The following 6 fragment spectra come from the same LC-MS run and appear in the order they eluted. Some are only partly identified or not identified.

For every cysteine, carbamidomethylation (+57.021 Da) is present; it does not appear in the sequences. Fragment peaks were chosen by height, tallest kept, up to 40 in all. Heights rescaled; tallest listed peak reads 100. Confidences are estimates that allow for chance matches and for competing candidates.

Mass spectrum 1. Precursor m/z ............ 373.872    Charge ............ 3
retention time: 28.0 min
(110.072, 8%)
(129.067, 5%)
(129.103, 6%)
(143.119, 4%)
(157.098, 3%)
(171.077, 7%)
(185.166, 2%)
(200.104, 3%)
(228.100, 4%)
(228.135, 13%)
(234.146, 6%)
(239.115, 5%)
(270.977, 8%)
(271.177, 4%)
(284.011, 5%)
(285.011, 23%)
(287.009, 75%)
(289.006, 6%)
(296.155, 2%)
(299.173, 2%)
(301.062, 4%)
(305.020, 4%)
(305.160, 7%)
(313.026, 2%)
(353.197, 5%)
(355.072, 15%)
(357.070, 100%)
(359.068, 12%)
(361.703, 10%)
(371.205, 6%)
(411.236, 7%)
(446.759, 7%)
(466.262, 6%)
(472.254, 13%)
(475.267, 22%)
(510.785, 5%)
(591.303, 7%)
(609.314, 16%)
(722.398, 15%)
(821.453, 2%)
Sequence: [Acetyl]-GAGAVIHTHSK (near certain, 99%)
Ions assigned:
ion	m/z
immonium H	110.072
y1-H2O	129.103
b2	171.077
a3	200.104
b3	228.100
internal GAV	228.135
y2	234.146
y5-H2O++	296.155
internal AGAV	299.173
y5++	305.160
y3-H2O	353.197
y6++	361.703
y3	371.205
y7++	411.236
y8++	446.759
y9-H2O++	466.262
y4	472.254
y9++	475.267
y10++	510.785
y5-H2O	591.303
y5	609.314
y6	722.398

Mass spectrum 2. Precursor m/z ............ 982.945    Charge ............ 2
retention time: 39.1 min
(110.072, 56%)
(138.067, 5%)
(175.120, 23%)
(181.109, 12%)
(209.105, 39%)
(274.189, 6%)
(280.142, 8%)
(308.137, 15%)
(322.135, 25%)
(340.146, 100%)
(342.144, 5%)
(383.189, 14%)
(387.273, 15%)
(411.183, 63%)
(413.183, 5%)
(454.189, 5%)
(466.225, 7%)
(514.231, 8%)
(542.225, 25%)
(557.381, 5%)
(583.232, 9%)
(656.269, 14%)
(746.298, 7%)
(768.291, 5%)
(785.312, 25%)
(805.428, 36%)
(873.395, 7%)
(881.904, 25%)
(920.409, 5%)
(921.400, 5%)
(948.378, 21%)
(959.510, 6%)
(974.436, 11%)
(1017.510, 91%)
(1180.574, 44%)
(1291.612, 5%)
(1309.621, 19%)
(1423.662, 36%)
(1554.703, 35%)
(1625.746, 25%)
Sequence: MAHAMN[Deamidated]EYPDSCAVLVR (near certain, 99%)
Ions assigned:
ion	m/z
immonium H	110.072
y1	175.120
internal AH-CO	181.109
internal AH	209.105
y2	274.189
internal AHA	280.142
b3-H2O	322.135
b3	340.146
a4	383.189
y3	387.273
b4	411.183
a5	514.231
b5	542.225
y5	557.381
b7-H2O	768.291
y15-NH3++	873.395
y15++	881.904
precursor-NH3++	974.436
y11-NH3	1291.612
y12	1423.662
y13	1554.703
y14	1625.746

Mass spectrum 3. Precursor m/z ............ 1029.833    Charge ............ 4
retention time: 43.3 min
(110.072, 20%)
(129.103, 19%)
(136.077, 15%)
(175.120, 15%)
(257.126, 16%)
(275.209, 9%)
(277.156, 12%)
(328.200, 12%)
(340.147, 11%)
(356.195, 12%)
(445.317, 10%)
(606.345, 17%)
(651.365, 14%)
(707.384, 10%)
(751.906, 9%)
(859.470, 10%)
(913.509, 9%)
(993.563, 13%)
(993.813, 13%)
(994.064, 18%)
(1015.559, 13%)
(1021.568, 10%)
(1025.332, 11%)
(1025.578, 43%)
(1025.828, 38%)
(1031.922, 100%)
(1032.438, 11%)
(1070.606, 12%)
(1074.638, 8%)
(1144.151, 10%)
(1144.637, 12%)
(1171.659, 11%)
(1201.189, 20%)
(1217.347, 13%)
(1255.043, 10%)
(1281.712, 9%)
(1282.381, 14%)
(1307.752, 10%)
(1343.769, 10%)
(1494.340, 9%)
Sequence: GAGAVIHTHSKAAVMATLLFPGREFKITHQEMIKGIKK (very likely, 90%)
Ions assigned:
ion	m/z
immonium H	110.072
y1-H2O	129.103
b4	257.126
y2	275.209
a5	328.200
b5	356.195
y4	445.317
b7	606.345
b8	707.384
b16++	751.906
y16++	993.563
y16++ isotope	994.064
precursor-H2O++++	1025.332
precursor-NH3++++	1025.578
precursor-NH3++++ isotope	1025.828
y18++	1070.606
y9	1074.638
b23++	1144.151
y22++	1307.752

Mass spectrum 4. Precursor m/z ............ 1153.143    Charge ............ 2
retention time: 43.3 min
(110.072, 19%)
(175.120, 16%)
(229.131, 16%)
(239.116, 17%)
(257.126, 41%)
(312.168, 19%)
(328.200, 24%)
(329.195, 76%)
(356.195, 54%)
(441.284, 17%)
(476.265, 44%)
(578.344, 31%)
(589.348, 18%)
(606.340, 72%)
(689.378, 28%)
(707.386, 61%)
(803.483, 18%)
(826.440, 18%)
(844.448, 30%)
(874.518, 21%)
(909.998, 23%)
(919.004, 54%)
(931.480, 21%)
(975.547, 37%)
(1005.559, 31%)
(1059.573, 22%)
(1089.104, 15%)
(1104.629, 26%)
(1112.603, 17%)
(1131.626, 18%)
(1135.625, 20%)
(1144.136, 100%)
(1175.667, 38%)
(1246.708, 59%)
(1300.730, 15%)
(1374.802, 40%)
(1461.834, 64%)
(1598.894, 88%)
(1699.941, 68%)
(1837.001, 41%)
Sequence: GAGAVIHTHSKAAVMATLLFPGR (near certain, 99%)
Ions assigned:
ion	m/z
immonium H	110.072
y1	175.120
a4	229.131
b4-H2O	239.116
b4	257.126
y3-NH3	312.168
a5	328.200
y3	329.195
b5	356.195
y4	476.265
a7	578.344
y5	589.348
b7	606.340
b8-H2O	689.378
b8	707.386
y7	803.483
b9-H2O	826.440
b9	844.448
y8	874.518
y17-H2O++	909.998
y17++	919.004
b10	931.480
y18++	975.547
y9	1005.559
b11	1059.573
y21++	1089.104
y10	1104.629
b12-H2O	1112.603
precursor-H2O++	1144.136
y11	1175.667
y12	1246.708
b14	1300.730
y13	1374.802
y14	1461.834
y15	1598.894
y16	1699.941
y17	1837.001

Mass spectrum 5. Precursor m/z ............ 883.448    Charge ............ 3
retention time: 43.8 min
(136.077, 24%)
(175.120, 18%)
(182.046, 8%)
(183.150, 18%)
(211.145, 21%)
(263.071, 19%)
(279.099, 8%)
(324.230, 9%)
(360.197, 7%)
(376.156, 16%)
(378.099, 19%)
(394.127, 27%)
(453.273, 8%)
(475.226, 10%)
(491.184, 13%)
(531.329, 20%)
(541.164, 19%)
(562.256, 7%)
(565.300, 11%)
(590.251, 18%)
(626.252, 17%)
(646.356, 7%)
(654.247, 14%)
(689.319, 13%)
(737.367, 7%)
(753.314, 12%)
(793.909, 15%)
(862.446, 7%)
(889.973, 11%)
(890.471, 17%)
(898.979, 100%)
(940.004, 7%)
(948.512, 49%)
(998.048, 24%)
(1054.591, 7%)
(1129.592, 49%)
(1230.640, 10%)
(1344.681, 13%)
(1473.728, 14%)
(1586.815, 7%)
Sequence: YDDM[Oxidation]LVVPIIENTPEEKDLKDR (near certain, 99%)
Ions assigned:
ion	m/z
immonium Y	136.077
y1	175.120
internal PI-CO	183.150
internal PI	211.145
internal DM[Oxidation]	263.071
b2	279.099
internal PII	324.230
internal M[Oxidation]LV	360.197
internal DM[Oxidation]L	376.156
internal DDM[Oxidation]	378.099
b3	394.127
internal PIIE	453.273
internal DM[Oxidation]LV	475.226
internal DDM[Oxidation]L	491.184
y4	531.329
b4	541.164
y9++	565.300
b5-CH4SO	590.251
a5	626.252
y5	646.356
b5	654.247
b6-CH4SO	689.319
y12++	737.367
b6	753.314
y13++	793.909
y15-H2O++	889.973
y15-NH3++	890.471
y15++	898.979
y16-NH3++	940.004
y16++	948.512
y17++	998.048
y18++	1054.591
y9	1129.592
y10	1230.640
y11	1344.681
y12	1473.728
y13	1586.815

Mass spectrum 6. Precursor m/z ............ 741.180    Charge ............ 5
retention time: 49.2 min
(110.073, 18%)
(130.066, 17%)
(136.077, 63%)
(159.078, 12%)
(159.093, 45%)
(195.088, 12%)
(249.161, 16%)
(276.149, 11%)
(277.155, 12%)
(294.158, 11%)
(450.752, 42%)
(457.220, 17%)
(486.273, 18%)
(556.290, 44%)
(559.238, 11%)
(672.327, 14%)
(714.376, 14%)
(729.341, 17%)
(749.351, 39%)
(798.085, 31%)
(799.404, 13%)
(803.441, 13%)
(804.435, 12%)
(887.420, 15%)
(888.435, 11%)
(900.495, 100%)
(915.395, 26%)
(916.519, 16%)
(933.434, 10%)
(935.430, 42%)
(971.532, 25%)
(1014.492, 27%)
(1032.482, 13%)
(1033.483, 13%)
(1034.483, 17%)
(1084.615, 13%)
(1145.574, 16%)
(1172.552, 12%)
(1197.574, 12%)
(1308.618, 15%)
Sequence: Q[Deamidated]FYHLGWVTGTGGGISLKHGDEIYIAPSGVQKER (toss-up, 60%)
Ions assigned:
ion	m/z
immonium H	110.073
immonium Y	136.077
internal TG	159.078
immonium W	159.093
internal HG	195.088
internal IY-CO	249.161
internal IY	277.155
y8++	450.752
y9++	486.273
b4-H2O	559.238
b5-H2O	672.327
b6-H2O	729.341
y7	803.441
y23+++	804.435
b17++	888.435
y8	900.495
b7	933.434
y9	971.532
b8-H2O	1014.492
b8	1032.482
b8 isotope	1033.483
b8 2nd isotope	1034.483
y10	1084.615
b10-H2O	1172.552

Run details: The analysed material came from Homo sapiens. The peptides result from digestion with trypsin. Fragmentation used: HCD.